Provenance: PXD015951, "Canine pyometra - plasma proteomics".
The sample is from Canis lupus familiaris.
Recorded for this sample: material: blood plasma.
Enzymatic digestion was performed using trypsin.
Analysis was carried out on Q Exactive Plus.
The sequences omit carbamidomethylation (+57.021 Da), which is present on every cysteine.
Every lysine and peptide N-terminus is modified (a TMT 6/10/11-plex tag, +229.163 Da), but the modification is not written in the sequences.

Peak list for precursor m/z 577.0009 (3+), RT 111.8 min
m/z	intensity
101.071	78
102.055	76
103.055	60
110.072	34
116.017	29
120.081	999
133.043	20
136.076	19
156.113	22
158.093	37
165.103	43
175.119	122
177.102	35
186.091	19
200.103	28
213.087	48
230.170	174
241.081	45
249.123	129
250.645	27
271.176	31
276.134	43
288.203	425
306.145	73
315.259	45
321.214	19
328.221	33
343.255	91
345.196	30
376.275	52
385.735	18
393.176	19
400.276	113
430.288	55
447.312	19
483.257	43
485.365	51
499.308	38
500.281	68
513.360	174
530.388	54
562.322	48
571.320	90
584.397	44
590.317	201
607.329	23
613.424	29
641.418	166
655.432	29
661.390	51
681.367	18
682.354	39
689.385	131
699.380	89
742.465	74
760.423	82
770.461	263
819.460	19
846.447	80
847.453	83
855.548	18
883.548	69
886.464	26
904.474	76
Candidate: LGLQELFQAPDLR (99%)
PTMs: only the fixed ones | Elemental formula: C76[13C]4H130N19[15N]O22 | Mass error: +2.1 ppm | Matched intensity: 70% | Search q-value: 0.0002
Interpreted peaks: 101.071 -> imm Q, 102.055 -> imm E, 120.081 -> imm F, 158.093 -> y1-NH3, 175.119 -> y1, 200.103 -> int QA, 213.087 -> int PD, 230.170 -> cleaved tag, 250.645 -> y4^2+, 271.176 -> y2-NH3, 276.134 -> int FQ, 288.203 -> y2, 315.259 -> a1, 343.255 -> b1, 400.276 -> b2, 483.257 -> y4-NH3, 485.365 -> a3, 500.281 -> y4, 513.360 -> b3, 571.320 -> y5, 613.424 -> a4, 641.418 -> b4, 681.367 -> y6-H2O, 682.354 -> y6-NH3, 699.380 -> y6, 742.465 -> a5, 770.461 -> b5, 846.447 -> y7, 847.453 -> y7 iso1, 855.548 -> a6, 883.548 -> b6